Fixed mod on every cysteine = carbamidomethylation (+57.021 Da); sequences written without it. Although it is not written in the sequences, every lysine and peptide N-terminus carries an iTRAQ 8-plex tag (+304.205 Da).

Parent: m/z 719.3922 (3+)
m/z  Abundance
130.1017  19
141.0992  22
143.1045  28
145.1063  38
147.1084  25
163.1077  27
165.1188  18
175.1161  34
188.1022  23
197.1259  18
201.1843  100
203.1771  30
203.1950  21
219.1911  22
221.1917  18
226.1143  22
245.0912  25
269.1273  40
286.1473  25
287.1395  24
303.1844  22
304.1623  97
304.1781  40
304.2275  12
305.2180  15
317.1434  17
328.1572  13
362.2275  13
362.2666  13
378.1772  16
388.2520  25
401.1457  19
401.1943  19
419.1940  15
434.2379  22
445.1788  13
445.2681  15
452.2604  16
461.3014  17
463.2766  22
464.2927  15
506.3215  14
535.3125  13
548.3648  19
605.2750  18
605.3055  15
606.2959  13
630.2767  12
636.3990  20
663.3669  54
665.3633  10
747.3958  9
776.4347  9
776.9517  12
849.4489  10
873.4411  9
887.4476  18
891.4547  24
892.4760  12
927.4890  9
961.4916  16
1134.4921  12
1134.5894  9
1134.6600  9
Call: TGAELDIKDVSDER (99%)
PTMs: only the fixed ones | Precursor error: -1.6 ppm | Explained intensity: 27% | Backbone bonds with an ion: 8 of 13 | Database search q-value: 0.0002 | Organism: Rattus norvegicus | Neutral mass: 2155.155 Da | Residues whose order the peaks leave open: T1-G2, A3-E4, I7-D9, V10-S11
Explained peaks: 175.12 [y1], 286.15 [y2-H2O], 287.14 [y2-NH3], 304.16 [y2], 419.19 [y3], 445.27 [b2-H2O], 463.28 [b2], 506.32 [a3], 605.28 [y5], 663.37 [b4], 747.40 [y10^2], 776.43 [b5], 873.44 [b6-H2O], 891.45 [b6], 1134.59 [y7-H2O]

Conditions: Material from Rattus norvegicus was analysed. Sample details: strain: Sprague-Dawley; material: whole brain tissue; time: 24 h after surgery; mixed groups: cecal ligation and puncture sepsis and sham surgery. Digestion of the proteins employed trypsin. Mass spectrometer used: TripleTOF 5600.